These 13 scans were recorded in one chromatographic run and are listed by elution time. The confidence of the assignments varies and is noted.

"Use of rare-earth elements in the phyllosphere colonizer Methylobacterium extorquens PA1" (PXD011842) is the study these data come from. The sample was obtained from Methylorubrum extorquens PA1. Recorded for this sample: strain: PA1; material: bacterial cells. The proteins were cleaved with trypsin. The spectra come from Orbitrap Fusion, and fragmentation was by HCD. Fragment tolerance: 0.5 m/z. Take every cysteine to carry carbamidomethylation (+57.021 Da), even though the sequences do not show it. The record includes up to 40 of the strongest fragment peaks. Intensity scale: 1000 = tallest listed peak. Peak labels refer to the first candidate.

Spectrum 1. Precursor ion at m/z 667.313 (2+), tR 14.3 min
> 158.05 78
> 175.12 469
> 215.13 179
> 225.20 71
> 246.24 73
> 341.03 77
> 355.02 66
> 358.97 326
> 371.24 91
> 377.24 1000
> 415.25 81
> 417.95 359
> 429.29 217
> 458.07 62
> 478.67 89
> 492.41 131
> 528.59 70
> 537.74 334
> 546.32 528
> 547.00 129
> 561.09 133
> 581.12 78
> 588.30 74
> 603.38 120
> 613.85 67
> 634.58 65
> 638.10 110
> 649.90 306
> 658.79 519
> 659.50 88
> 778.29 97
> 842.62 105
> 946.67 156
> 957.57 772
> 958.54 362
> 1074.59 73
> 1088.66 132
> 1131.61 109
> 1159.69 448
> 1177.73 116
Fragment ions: y1 175.12, y2 246.24, y3 377.24, y4 492.41, y7++ 417.95, y9++ 546.32, b3 371.24, b7 842.62, b8 957.57, b9 1088.66, b10 1159.69, y1-NH3 158.05, y5-H2O 603.38, y8-NH3 946.67, y9-NH3 1074.59, b2-H2O 225.20, a2 215.13, a10 1131.61, precursor-H2O++ 658.79, b8 isotope 958.54
Call: LEQEGREDMAR, 99%
Source protein: Energy-dependent translational throttle protein EttA (ettA, A0A1S1P0Y7)
Measured neutral mass: 1332.611 Da

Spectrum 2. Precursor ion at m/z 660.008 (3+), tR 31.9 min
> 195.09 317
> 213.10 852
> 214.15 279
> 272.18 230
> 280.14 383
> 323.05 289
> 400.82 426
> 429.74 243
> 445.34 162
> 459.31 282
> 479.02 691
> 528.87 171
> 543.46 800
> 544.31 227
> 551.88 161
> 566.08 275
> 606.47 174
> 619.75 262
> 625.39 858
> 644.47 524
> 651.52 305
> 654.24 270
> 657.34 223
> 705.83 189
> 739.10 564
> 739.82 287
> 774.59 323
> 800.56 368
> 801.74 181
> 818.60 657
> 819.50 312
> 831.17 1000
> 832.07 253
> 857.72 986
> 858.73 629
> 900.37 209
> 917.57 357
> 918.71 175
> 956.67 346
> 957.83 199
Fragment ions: y10 800.56, y10++ 400.82, y11 857.72, y12 956.67, y12++ 479.02, precursor-H2O+++ 654.24, y10 isotope 801.74, y11 isotope 858.73, y12 isotope 957.83
Call: M[Oxidation]ESAFDVIIVGGGAAGIGAAR, 60%
Measured neutral mass: 1977.002 Da

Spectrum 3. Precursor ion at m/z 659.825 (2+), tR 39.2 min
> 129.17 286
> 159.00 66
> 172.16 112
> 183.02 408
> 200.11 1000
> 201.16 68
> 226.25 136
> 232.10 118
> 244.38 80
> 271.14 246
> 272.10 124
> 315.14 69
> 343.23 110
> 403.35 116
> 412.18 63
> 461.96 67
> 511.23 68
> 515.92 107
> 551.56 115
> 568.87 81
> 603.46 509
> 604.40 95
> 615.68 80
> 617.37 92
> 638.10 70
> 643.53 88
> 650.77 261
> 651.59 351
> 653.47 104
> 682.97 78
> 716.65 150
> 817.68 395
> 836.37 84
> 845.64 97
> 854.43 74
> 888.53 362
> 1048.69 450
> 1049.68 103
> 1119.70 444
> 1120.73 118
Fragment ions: y3 403.35, y7 817.68, y8 888.53, y9 1048.69, y10 1119.70, b2 200.11, b3 271.14, y9-H2O++ 515.92, y10-H2O++ 551.56, y11-H2O++ 615.68, b2-NH3 183.02, a2 172.16, y5 or b6 603.46, y6 or b7 716.65, precursor-H2O++ 650.77, y9 isotope 1049.68, y10 isotope 1120.73
Call: AQACATLAEVER, 99%
Measured neutral mass: 1317.635 Da

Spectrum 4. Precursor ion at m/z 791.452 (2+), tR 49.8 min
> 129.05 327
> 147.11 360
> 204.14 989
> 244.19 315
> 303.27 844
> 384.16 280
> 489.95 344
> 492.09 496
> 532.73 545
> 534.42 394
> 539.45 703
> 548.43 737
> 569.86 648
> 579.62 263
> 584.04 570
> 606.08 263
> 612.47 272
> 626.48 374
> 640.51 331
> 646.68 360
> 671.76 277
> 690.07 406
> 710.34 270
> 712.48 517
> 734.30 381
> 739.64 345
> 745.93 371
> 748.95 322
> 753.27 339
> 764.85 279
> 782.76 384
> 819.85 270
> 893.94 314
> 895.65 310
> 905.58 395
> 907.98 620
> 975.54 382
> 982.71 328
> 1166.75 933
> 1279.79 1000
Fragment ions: y1 147.11, y2 204.14, y3 303.27, b9 982.71, b10++ 548.43, b11 1166.75, b11++ 584.04, b12 1279.79, b12++ 640.51, b13++ 690.07, b5-NH3 579.62, precursor-H2O++ 782.76
Call: VRNPEGEVTIAIVGK, 99%
Source protein: CTP synthase (pyrG, B7KUU9)
Measured neutral mass: 1580.889 Da

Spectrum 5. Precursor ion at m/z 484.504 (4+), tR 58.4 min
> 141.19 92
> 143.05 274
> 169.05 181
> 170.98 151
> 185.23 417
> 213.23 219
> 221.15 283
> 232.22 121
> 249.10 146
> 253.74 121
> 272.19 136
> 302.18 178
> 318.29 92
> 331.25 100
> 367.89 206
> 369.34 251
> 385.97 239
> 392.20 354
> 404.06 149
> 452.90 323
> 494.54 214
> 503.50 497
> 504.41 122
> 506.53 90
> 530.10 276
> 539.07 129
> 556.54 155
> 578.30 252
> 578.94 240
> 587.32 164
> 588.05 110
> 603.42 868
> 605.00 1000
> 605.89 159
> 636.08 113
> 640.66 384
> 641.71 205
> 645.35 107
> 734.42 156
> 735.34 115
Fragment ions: y2 232.22, y3 369.34, y4++ 253.74, y5 603.42, y6 734.42, y6++ 367.89, y8++ 452.90, y9++ 503.50, y10++ 539.07, y11++ 587.32, y11+++ 392.20, b2 213.23, a2 185.23
Call: IVTFSVDPATGIMPHHGR, 99%
Source protein: Succinate--CoA ligase [ADP-forming] subunit beta (sucC, A0A1S1P7B2)
Measured neutral mass: 1933.987 Da

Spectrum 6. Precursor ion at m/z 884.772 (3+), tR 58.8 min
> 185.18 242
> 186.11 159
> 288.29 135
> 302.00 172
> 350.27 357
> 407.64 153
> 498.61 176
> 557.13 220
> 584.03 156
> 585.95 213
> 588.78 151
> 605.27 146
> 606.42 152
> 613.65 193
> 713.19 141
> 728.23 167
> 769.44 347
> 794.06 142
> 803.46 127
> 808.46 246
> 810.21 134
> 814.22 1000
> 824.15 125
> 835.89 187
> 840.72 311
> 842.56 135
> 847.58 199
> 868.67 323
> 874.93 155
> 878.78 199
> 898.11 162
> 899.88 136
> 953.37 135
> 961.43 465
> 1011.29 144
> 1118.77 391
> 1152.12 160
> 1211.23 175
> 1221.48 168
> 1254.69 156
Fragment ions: y22++ 1152.12, y23+++ 814.22, b3 350.27, b7 842.56, b10++ 557.13, b11++ 585.95, b19++ 1011.29, b17-H2O++ 868.67, a2 185.18, precursor-H2O+++ 878.78
Call: LVHGQCFATVGAVSNPDHMNISLGK, 90%
Source protein: Large ribosomal subunit protein uL2 (rplB, A9W4Q4)
Measured neutral mass: 2651.294 Da

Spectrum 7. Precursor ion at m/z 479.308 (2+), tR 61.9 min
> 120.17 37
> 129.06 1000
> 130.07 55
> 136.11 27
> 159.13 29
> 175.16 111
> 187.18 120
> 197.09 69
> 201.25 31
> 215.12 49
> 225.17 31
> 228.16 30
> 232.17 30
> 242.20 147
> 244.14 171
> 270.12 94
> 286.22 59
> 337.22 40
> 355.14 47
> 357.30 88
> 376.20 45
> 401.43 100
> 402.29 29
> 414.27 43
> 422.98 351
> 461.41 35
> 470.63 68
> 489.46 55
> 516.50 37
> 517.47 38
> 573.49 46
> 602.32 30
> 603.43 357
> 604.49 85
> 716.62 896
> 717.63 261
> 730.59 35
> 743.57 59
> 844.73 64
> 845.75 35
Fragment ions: y1 175.16, y3 401.43, y4 516.50, y5 603.43, y6 716.62, y7 844.73, y7++ 422.98, b2 242.20, y2-H2O 270.12, b2-NH3 225.17, b3-H2O 337.22, y3 isotope 402.29, y5 isotope 604.49, y6 isotope 717.63, y7 isotope 845.75
Call: IKLSDLLR, 99%
Measured neutral mass: 956.601 Da

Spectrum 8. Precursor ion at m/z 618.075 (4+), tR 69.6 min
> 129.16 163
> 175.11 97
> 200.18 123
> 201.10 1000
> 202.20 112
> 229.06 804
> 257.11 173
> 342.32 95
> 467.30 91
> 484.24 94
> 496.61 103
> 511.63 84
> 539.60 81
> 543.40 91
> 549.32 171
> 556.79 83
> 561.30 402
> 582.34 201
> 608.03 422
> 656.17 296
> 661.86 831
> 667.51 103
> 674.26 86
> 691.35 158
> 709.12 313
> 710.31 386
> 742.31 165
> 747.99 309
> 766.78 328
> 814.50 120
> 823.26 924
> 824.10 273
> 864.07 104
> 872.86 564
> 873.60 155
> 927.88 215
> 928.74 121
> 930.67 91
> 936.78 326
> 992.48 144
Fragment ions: y1 175.11, y7 873.60, y8 930.67, y9++ 539.60, y10++ 608.03, y12++ 709.12, y13++ 766.78, y13+++ 511.63, y14++ 823.26, y14+++ 549.32, y15++ 872.86, y15+++ 582.34, y16++ 936.78, y17+++ 667.51, y18+++ 691.35, y19+++ 710.31, y20+++ 747.99, b2 229.06, b3 342.32, a2 201.10
Call: DLLGAQQVLDSDHFGLDKVKDR, 99%
Measured neutral mass: 2468.271 Da

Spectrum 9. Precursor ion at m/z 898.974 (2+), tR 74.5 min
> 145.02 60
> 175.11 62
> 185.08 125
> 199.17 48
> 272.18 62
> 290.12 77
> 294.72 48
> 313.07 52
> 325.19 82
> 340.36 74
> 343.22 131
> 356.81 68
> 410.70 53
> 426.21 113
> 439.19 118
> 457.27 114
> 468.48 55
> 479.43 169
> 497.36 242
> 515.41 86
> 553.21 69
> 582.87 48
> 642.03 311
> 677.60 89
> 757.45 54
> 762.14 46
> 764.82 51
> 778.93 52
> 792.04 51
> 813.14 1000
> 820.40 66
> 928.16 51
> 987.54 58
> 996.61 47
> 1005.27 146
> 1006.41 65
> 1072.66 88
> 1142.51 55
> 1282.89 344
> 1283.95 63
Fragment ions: y1 175.11, y2 290.12, y10 1072.66, y12 1282.89, y12++ 642.03, y13++ 677.60, y16++ 813.14, b6 515.41, y2-H2O 272.18, b5-H2O 426.21, b6-H2O 497.36, a2 145.02, y12 isotope 1283.95
Call: TAPSSAPLGGEELALIDR, 90%
Measured neutral mass: 1795.933 Da

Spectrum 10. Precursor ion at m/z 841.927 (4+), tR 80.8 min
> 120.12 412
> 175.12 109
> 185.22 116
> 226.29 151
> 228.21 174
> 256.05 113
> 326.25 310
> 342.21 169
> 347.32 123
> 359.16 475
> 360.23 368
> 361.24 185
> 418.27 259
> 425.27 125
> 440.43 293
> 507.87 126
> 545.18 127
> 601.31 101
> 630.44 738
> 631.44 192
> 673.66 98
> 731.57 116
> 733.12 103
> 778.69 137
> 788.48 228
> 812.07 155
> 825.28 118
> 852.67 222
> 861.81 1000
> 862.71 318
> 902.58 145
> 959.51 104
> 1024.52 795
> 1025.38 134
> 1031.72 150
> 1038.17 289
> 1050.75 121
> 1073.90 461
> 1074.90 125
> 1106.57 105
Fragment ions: y1 175.12, y3 347.32, y4 418.27, y6 630.44, y7 731.57, y8 788.48, y9 902.58, y11 1106.57, b2 185.22, b10 1050.75, b16++ 812.07, b17++ 861.81, b19++ 959.51, b20++ 1024.52, b21++ 1073.90, b17-H2O++ 852.67, immonium F 120.12, y6 isotope 631.44
Call: ALIDDTGKHVPYAGPSVPVEVLGFNGTPDAGDR, 99%
Source protein: Translation initiation factor IF-2 (infB, A0A2N9AQR3)
Measured neutral mass: 3363.679 Da

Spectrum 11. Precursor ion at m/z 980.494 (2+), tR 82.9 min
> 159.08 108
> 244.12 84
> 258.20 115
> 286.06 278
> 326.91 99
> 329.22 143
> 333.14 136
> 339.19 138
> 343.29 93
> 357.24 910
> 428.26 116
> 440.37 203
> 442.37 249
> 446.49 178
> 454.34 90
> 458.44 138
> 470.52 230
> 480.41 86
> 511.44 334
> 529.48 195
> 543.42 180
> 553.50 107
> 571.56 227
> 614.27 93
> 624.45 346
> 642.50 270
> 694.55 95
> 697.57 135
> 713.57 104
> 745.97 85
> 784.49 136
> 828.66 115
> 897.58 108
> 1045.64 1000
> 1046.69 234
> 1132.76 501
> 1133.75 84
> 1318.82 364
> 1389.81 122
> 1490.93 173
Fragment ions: y3 333.14, y4 446.49, y11 1045.64, y12 1132.76, y13 1318.82, y14 1389.81, y15 1490.93, y15++ 745.97, b3 286.06, b4 357.24, b5 470.52, b6 571.56, b7 642.50, b8 828.66, b4-H2O 339.19, b6-H2O 553.50, b7-H2O 624.45, b9-H2O 897.58, a3 258.20, a4 329.22, a5 442.37, a6 543.42, immonium W 159.08, y11 isotope 1046.69, y12 isotope 1133.75
Call: GLDAITAWSPGSASEALASR, 90%
Source protein: Maltokinase (treS, A0A1S1P8L9)
Measured neutral mass: 1958.973 Da

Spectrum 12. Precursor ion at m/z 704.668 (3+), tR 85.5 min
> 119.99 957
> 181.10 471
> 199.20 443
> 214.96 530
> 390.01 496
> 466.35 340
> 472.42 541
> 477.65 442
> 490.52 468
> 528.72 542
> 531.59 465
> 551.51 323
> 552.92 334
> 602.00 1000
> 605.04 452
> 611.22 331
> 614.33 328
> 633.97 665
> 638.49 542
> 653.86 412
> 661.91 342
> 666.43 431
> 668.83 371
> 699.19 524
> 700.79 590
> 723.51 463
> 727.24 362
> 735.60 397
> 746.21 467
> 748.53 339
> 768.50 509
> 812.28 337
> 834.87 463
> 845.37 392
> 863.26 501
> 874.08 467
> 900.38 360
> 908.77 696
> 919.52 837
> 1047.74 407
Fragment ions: y5 531.59, y9 919.52, y11 1047.74, b15++ 727.24
Call: TLDITYAAESGAGAMEGALDR, 60%
Measured neutral mass: 2110.982 Da

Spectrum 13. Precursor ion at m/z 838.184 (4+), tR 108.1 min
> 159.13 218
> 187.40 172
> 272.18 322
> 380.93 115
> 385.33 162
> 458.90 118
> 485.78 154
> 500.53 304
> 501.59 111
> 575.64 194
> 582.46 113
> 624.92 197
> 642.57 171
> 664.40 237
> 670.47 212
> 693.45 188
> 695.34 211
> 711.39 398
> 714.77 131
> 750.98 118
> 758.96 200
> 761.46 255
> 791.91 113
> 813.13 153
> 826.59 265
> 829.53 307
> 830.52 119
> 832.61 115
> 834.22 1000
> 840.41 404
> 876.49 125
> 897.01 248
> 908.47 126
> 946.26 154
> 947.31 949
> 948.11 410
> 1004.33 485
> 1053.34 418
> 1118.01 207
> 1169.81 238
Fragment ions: y2 272.18, y3 385.33, y4 500.53, y7 829.53, b18++ 947.31, b20++ 1053.34, b21++ 1118.01, immonium W 159.13, y4 isotope 501.59, y7 isotope 830.52
Call: ITPSPFHDDERIGALTAALVETWDTLDLPR, 90%
Measured neutral mass: 3348.707 Da